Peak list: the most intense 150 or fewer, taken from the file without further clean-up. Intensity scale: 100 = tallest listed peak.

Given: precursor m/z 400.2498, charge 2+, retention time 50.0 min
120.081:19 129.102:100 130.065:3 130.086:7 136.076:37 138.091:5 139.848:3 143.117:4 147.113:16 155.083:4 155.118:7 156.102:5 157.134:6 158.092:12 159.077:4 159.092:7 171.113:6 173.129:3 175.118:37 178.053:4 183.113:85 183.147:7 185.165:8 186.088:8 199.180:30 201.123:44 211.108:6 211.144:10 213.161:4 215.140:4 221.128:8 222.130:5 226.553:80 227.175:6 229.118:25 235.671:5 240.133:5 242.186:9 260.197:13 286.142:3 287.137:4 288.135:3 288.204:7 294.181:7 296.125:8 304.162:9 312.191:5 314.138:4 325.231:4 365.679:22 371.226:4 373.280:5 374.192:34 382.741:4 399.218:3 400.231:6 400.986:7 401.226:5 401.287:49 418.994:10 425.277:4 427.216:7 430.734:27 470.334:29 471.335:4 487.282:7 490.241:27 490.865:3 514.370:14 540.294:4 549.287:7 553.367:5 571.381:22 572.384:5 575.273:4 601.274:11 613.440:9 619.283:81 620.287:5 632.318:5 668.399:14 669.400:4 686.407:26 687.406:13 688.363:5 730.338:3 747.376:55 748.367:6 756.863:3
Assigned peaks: y1 at 147.113, y2 at 260.197, y3 at 373.280, y4 at 470.334, y4^2 at 235.671, y5 at 571.381, b2 at 229.118, b4 at 427.216, b5 at 540.294, y1-18 at 129.102, y1-17 at 130.086, y2-18 at 242.186, y5-18 at 553.367, b2-18 at 211.108, a2 at 201.123, y4 isotope at 471.335, y5 isotope at 572.384
Call: DITPLIK, probability 90%; else IDTPLIK, probability 5%
Elemental formula: C37H66N8O11
Calculated mass: 798.4851 Da
Mass error: -0.1 ppm
Cleavages seen: 5 of 6
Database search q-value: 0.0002
Taxon: Fervidobacterium pennivorans
Observed mass: 798.485 Da
Order taken from the database: D1-I2

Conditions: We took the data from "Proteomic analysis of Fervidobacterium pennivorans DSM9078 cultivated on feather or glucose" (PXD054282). Source species: Fervidobacterium pennivorans DSM 9078. Conditions of this sample: strain: DSM 9078; genome: CP003260. Protein digestion was performed with trypsin. Acquired on Orbitrap Exploris 480.